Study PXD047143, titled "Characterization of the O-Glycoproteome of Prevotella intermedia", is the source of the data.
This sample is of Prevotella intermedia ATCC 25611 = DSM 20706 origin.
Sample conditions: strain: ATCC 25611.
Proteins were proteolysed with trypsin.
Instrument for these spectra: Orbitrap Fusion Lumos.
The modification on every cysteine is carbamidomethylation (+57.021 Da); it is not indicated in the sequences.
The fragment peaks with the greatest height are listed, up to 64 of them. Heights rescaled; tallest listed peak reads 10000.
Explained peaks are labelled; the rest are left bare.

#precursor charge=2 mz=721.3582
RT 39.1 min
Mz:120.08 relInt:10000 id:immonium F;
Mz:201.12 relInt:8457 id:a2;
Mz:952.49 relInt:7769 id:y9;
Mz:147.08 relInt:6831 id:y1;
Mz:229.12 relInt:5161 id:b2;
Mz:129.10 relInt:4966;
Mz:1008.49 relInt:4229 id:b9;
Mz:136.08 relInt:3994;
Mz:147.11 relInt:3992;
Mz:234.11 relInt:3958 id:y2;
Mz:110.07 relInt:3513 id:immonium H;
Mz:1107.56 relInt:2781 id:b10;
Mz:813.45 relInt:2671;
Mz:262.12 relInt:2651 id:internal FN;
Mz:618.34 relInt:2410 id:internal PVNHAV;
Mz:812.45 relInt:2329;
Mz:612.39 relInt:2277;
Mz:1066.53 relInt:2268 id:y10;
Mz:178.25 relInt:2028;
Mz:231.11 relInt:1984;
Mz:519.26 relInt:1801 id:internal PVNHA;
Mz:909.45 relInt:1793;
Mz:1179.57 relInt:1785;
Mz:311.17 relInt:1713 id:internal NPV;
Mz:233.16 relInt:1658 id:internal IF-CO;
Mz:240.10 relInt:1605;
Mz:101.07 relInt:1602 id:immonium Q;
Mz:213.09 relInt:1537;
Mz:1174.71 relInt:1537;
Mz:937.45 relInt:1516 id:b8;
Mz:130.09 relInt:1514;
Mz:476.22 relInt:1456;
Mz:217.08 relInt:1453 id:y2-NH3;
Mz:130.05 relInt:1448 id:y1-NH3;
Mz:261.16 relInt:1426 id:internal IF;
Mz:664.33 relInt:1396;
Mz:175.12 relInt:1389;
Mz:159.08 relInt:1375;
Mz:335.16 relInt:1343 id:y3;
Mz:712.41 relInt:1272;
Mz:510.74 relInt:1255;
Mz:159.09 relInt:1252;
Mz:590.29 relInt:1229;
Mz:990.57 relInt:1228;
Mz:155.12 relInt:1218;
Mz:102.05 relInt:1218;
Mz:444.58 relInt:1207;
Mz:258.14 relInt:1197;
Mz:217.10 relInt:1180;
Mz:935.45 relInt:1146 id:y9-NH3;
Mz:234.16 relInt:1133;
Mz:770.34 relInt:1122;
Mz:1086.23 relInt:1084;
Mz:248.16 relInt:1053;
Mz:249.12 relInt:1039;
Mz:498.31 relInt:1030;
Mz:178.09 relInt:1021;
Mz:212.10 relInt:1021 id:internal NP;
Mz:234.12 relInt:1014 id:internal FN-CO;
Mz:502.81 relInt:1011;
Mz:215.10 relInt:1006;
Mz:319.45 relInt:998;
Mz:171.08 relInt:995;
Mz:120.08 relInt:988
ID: DIFNPVNHAVTSQ
Probability correct: 0.99
Alternatives: none
Modified residues: none; Theoretical neutral mass: 1440.6997 Da; Error: +1.5 ppm; Bond coverage: 8 of 12; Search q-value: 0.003; Observed mass: 1440.702 Da; Termini: one end was not made by the enzyme; Order not shown by the fragments: D1-I2, P5-H8